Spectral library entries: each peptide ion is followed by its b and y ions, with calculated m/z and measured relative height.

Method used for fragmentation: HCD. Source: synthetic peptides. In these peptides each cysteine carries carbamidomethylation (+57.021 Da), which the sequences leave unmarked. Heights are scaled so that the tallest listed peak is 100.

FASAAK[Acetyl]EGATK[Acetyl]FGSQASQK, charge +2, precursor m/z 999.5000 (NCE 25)
147.113	6	y1
275.171	8	y2
362.203	28	y3
433.241	24	y4
448.219	24	b5
618.325	26	b6
648.331	13	y6
705.353	57	y7
747.367	32	b7
775.894	10	y14(2+)
811.413	9	y15(2+)
852.421	73	y8
875.426	12	b9
890.447	31	y17(2+)
976.473	9	b10
1022.527	34	y9
1123.574	51	y10
1194.611	27	y11
1251.633	100	y12
1293.647	12	b12
1380.675	76	y13
1550.781	30	y14

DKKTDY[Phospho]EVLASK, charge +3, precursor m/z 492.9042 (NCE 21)
147.113	19	y1
209.637	5	y4(2+)
234.145	21	y2
244.129	10	b2
259.171	5	y5(2+)
294.653	45	b5(2+)
305.182	50	y3
416.168	35	b6(2+)
418.266	87	y4
480.689	81	b7(2+)
502.720	11	y8(2+)
517.334	47	y5
530.223	100	b8(2+)
553.244	15	y9(2+)
586.765	47	b9(2+)
617.292	61	y10(2+)
622.284	35	b10(2+)
646.377	24	y6
665.800	19	b11(2+)
681.339	5	y11(2+)
889.407	26	y7
960.371	16	b7
1059.439	10	b8

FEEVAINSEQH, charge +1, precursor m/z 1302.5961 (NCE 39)
156.077	76	y1
277.118	100	b2
284.135	9	y2
406.161	86	b3
413.178	4	y3
500.210	12	y4
505.229	16	b4
576.266	9	b5
614.253	7	y5
727.337	3	y6
798.374	1	y7

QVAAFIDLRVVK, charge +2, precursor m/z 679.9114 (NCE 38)
147.113	38	y1
228.134	28	b2
246.181	7	y2
299.171	21	b3
345.250	4	y3
370.208	6	b4
495.311	5	y8(2+)
501.351	6	y4
530.829	3	y9(2+)
566.348	3	y10(2+)
606.859	3	b11(2+)
614.435	100	y5
729.462	33	y6
842.546	35	y7
989.614	39	y8
1060.651	36	y9
1131.688	80	y10
1230.757	4	y11

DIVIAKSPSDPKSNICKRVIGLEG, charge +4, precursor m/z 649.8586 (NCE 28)
205.082	10	y2
229.118	69	b2
328.187	45	b3
441.271	14	b4
512.308	10	b5
524.296	100	y14(3+)
653.011	10	y18(3+)
670.698	7	b18(3+)
673.366	7	y12(2+)
695.709	17	y19(3+)
719.388	24	y20(3+)
727.435	7	b7
737.414	7	y13(2+)
741.416	7	b20(3+)
743.441	3	y7
757.083	55	y21(3+)
760.423	7	b21(3+)
785.940	41	y14(2+)
790.105	59	y22(3+)
798.118	38	b22(3+)
841.132	7	b23(3+)
843.454	3	y15(2+)
935.496	17	y17(2+)
979.012	21	y18(2+)
1026.547	31	b10
1078.578	3	y20(2+)

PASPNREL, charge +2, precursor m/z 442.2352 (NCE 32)
132.102	3	y1
169.097	48	b2
256.129	18	b3
314.674	9	y5(2+)
358.190	1	y6(2+)
376.688	2	b7(2+)
417.246	3	y3
531.289	7	y4
628.341	69	y5
715.373	100	y6
786.410	96	y7

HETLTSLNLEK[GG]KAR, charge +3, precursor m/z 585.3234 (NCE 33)
175.119	56	y1
246.156	20	y2
267.109	83	b2
308.698	14	y4(2+)
368.156	13	b3
374.251	35	y3
429.761	25	y6(2+)
481.241	12	b4
486.783	28	y7(2+)
543.325	13	y8(2+)
582.288	21	b5
616.389	69	y4
637.365	29	y10(2+)
669.320	43	b6
693.907	12	y11(2+)
744.431	33	y12(2+)
745.432	100	y5
782.404	39	b7
808.952	40	y13(2+)
858.516	65	y6
896.447	28	b8
972.559	62	y7
1085.643	18	y8
1172.675	27	y9
1273.722	16	y10

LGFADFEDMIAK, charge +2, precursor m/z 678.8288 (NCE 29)
147.113	20	y1
171.113	19	b2
218.150	21	y2
318.181	40	b3
331.234	14	y3
389.218	9	b4
427.210	4	y7(2+)
462.274	10	y4
504.245	9	b5
577.301	14	y5
593.776	10	y10(2+)
706.344	26	y6
853.412	46	y7
895.383	5	b8
968.439	100	y8
1039.476	92	y9
1186.545	17	y10
1243.566	44	y11

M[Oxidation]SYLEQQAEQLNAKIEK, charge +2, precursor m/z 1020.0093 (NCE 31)
147.113	13	y1
235.075	74	b2
276.155	21	y2
389.239	27	y3
398.138	100	b3
511.222	16	b4
517.334	25	y4
588.372	23	y5
640.265	13	b5
700.381	2	y12(2+)
702.414	32	y6
764.902	6	y13(2+)
768.323	6	b6
815.499	20	y7
821.444	6	y14(2+)
882.435	3	b15(2+)
896.382	6	b7
902.976	4	y15(2+)
943.557	17	y8
967.419	3	b8
1072.600	27	y9
1096.462	3	b9
1143.637	39	y10
1224.520	2	b10
1271.695	22	y11
1399.754	19	y12
1528.797	26	y13
1641.881	11	y14
1804.944	2	y15

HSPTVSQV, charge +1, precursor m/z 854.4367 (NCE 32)
225.098	61	b2
246.145	7	y2
333.177	15	y3
423.199	13	b4
432.245	7	y4
522.267	27	b5
533.293	3	y5
609.299	9	b6
630.346	100	y6
717.378	15	y7
737.358	16	b7

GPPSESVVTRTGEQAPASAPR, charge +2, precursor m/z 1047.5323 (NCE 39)
155.081	100	b2
175.119	73	y1
252.134	13	b3
272.172	60	y2
343.209	27	y3
468.209	20	b5
598.331	67	y6
654.309	13	b7
669.368	27	y7
671.347	13	y13(2+)
797.426	40	y8
813.932	67	y16(2+)
970.495	27	y19(2+)
983.490	53	y10
1010.527	27	b10
1019.022	13	y20(2+)
1084.538	53	y11
1297.638	33	b13